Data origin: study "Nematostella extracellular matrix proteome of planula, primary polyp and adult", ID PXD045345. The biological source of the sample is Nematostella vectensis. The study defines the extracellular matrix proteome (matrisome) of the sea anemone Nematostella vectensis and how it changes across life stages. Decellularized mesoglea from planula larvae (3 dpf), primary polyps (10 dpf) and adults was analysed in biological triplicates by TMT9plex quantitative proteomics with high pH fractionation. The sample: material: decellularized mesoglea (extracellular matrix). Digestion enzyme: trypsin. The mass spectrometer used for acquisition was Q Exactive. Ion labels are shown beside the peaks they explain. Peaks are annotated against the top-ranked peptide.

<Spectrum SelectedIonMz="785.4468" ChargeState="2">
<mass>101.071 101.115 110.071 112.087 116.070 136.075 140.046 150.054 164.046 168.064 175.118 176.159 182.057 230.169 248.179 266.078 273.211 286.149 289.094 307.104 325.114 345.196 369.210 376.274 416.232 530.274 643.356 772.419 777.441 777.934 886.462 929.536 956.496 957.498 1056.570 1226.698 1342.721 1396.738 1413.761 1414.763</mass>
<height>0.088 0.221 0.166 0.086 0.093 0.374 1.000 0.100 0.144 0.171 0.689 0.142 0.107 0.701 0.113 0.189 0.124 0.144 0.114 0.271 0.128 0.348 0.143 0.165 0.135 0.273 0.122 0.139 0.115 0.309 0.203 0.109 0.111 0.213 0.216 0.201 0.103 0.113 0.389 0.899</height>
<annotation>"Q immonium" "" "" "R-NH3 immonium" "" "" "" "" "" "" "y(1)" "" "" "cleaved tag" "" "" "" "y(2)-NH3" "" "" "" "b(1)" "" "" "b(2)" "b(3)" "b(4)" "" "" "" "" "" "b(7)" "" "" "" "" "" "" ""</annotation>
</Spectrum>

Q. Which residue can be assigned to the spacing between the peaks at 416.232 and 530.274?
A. gap=114.042; residue=asparagine (N); residue mass=114.043

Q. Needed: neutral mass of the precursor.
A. A neutral mass of 1568.879 Da follows from (m/z − 1.00728) × 2.

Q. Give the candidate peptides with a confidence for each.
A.
- (+229.16)-DANLQNAVIVQR | confident

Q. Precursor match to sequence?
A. Calc. m/z 785.4491, error -3.0 ppm.

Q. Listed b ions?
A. b1, b2, b3, b4 and b7.

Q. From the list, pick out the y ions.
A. y1.